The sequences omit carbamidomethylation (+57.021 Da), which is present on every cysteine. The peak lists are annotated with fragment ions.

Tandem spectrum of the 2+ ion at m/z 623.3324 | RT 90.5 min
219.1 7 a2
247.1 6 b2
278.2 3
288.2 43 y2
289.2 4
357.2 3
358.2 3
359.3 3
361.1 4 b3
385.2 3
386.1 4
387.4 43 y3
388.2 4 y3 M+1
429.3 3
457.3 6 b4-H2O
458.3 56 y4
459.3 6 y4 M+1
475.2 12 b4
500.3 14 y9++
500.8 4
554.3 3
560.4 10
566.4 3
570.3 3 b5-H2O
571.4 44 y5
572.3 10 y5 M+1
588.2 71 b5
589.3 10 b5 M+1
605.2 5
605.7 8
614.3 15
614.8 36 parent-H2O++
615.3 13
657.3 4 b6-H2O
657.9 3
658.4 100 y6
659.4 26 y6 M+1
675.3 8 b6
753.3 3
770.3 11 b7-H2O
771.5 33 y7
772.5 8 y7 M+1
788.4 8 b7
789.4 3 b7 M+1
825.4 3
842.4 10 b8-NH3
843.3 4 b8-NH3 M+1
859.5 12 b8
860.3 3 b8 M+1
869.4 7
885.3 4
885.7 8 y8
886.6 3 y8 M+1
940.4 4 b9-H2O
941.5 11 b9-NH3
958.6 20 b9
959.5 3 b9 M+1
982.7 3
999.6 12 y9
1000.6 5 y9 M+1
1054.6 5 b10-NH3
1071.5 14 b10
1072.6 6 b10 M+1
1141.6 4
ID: DMNNLSLAVIR, 0.99
Formula: C52H92N16O17S
Error: -3.6 ppm
Explained intensity: 86%
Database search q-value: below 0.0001
Taxon: Prymnesium parvum
Order taken from the database: D1-M2

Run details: Sample from Prymnesium parvum. The sample: strain: 12B1; material: lyophilized cell pellet; extract: tryptic peptides (urea/SDS lysate). Proteolytic enzyme: trypsin. Data were collected with CID fragmentation on Orbitrap Fusion. Fragment tolerance: 0.5 m/z.